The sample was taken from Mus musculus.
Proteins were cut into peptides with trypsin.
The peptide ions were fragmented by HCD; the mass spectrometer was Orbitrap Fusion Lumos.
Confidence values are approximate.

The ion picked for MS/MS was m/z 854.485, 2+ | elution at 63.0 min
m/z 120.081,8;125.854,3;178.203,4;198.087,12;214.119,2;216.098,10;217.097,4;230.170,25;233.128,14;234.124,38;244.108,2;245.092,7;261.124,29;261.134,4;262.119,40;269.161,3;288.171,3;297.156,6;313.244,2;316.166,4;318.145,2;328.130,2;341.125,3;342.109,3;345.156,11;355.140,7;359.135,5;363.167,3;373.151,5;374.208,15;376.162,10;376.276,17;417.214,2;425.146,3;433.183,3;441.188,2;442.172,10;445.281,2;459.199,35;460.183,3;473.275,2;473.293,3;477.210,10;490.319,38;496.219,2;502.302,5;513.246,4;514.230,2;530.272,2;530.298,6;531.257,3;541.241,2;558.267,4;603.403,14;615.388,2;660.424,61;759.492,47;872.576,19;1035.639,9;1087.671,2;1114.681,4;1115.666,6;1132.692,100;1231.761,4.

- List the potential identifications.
  NFNTVPYIVGINK(+229.16)
Estimated probability: 99%

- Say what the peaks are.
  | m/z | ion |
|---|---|
| 120.081 | Imm-F |
| 198.087 | internal-NT-H2O |
| 216.098 | internal-NT |
| 230.170 | intact tag |
| 233.128 | internal-PY-CO |
| 234.124 | a_2+ |
| 244.108 | b_2-H2O+ |
| 245.092 | b_2-NH3+ |
| 261.124 | internal-PY |
| 262.119 | b_2+ |
| 345.156 | internal-FNT-H2O |
| 359.135 | b_3-NH3+ |
| 363.167 | internal-FNT |
| 374.208 | internal-PYI |
| 376.162 | b_3+ |
| 376.276 | y_1+ |
| 459.199 | b_4-H2O+ |
| 460.183 | b_4-NH3+ |
| 473.275 | internal-VPYI |
| 473.293 | y_2-NH3+ |
| 477.210 | b_4+ |
| 490.319 | y_2+ |
| 530.298 | internal-PYIVG |
| 558.267 | b_5-H2O+ |
| 603.403 | y_3+ |
| 660.424 | y_4+ |
| 759.492 | y_5+ |
| 872.576 | y_6+ |
| 1035.639 | y_7+ |
| 1115.666 | y_8-NH3+ |
| 1132.692 | y_8+ |
| 1231.761 | y_9+ |

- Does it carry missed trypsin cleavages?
  Zero missed sites.

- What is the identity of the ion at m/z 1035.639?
  It is y_7+ at m/z 1035.639: the last 7 residues (YIVGINK), charge 1+.

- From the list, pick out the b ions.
  b2, b3 and b4.